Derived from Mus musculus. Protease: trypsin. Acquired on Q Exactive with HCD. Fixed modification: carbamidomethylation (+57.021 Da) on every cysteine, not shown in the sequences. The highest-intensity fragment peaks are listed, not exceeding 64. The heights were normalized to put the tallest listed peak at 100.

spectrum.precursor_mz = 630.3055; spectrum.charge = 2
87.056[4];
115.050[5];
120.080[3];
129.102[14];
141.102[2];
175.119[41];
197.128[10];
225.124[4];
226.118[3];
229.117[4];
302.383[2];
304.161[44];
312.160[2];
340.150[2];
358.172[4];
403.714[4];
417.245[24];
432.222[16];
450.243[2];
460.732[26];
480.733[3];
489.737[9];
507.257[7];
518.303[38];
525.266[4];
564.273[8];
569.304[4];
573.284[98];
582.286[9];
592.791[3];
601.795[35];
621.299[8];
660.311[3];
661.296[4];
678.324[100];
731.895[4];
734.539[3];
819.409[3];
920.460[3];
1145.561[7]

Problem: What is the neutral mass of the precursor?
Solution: The expression (m/z − 1.00728) × 2 evaluates to 1258.596 Da.

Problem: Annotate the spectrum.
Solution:
mz,ion
175.119,y1
304.161,y2
417.245,y3
678.324,y5
920.460,y6
460.732,y6 2+
225.124,b2
340.150,b3
582.286,b4
660.311,y5-H2O
661.296,y5-NH3
564.273,b4-H2O
197.128,a2
621.299,precursor-H2O 2+
229.117,internal-LD
358.172,internal-DK[+114.0429]

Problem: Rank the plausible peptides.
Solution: [-17.0265]-QLDK[+114.0429]CTIER, probability 0.99

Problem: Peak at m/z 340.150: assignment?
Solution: It is b3 at m/z 340.150: the first 3 residues (QLD), charge 1+.

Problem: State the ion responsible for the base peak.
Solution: The signal at m/z 678.324 corresponds to y5, namely the last 5 residues (CTIER), charge 1+.

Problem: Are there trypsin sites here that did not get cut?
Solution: None present.